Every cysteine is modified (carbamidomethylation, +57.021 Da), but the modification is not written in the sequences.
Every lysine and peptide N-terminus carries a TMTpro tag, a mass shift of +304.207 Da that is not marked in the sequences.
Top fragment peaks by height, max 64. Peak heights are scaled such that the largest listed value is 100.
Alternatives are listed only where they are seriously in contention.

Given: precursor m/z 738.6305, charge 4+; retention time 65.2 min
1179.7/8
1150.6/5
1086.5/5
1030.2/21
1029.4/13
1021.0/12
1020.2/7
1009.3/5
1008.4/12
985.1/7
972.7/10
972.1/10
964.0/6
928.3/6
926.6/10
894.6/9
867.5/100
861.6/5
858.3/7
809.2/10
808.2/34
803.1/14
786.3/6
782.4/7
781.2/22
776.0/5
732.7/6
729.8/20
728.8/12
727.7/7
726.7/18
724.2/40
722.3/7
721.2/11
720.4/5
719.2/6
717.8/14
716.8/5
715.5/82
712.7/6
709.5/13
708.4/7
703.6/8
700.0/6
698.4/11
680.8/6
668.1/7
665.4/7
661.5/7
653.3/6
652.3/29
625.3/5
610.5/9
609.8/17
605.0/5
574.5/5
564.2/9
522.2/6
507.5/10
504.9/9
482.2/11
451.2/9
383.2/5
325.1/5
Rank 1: EATSDPSRTPEEEPLNLEGLVAHR
Match confidence: firm
Next best: none
Precursor error: -0.9 ppm
From protein: Tensin-1 (TNS1, Q9HBL0)
Protein positions: 977-1000
Species: Homo sapiens
Order not fixed by the main ion series: E1-D5, P6-T9, P10-E13, P14-L15, G19-L20, V21-H23
What each peak is: 482.2 y_4, 609.8 y_11^2+, 625.3 b_9^2+, 652.3 y_6, 653.3 y_6 isotope, 715.5 y_19^3+, 781.2 y_7, 782.4 y_7 isotope, 803.1 y_14^2+ or b_12^2+, 808.2 b_5, 809.2 b_5 isotope, 858.3 b_13-H2O^2+, 867.5 b_13^2+, 926.6 b_23^3+, 972.7 b_15^2+, 1008.4 y_9, 1009.3 y_9 isotope, 1029.4 b_16^2+, 1150.6 b_18^2+

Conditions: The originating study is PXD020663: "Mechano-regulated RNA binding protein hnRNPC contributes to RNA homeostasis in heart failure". The sample was prepared from Homo sapiens. Enzymatic digestion was performed using trypsin. Spectra from Orbitrap Fusion Lumos, fragmentation method CID. Fragments were measured at unit resolution, so match them within 0.5 m/z.